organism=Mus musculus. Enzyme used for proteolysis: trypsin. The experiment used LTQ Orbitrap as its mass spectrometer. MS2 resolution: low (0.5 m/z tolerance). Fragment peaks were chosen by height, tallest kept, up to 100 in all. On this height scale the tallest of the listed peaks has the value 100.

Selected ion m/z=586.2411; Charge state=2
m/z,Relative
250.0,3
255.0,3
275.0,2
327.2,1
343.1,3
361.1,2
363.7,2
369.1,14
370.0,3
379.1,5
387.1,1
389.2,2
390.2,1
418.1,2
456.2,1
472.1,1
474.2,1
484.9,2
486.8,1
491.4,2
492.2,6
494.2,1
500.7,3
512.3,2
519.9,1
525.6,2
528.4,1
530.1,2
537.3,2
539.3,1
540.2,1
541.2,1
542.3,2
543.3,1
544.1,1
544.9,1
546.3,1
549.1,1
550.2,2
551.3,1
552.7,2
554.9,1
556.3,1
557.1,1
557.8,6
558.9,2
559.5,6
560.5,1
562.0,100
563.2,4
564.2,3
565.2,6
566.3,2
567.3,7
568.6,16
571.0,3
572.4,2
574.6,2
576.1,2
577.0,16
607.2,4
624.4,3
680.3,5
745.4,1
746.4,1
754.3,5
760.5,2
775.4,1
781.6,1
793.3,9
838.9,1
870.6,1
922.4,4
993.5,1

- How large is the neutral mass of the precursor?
  The expression (m/z − 1.00728) × 2 evaluates to 1170.468 Da.

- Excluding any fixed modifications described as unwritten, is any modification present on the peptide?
  Yes, this peptide has carbamidomethylation on C3 and carbamidomethylation on C10.

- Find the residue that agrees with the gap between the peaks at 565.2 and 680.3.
  Between the peaks lies a gap of 115.1, matching aspartate (D), for which the residue mass is 115.0.

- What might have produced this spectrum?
  - ASC[Carbamidomethyl]VFDIEAC[Carbamidomethyl] (0.99)

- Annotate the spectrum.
  y2 (250.0), y3-H2O (361.1), y3 (379.1), y4 (492.2), b5 (565.2), b5 13C (566.3), parent-H2O²⁺ (577.0), y5 (607.2), b6 (680.3), y6 (754.3), b7 (793.3), b8 (922.4)

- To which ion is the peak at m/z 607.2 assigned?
  The peak at m/z 607.2 comes from y5, that is, the last 5 residues (DIEAC), charge 1+.

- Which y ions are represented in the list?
  y2, y3, y4, y5 and y6.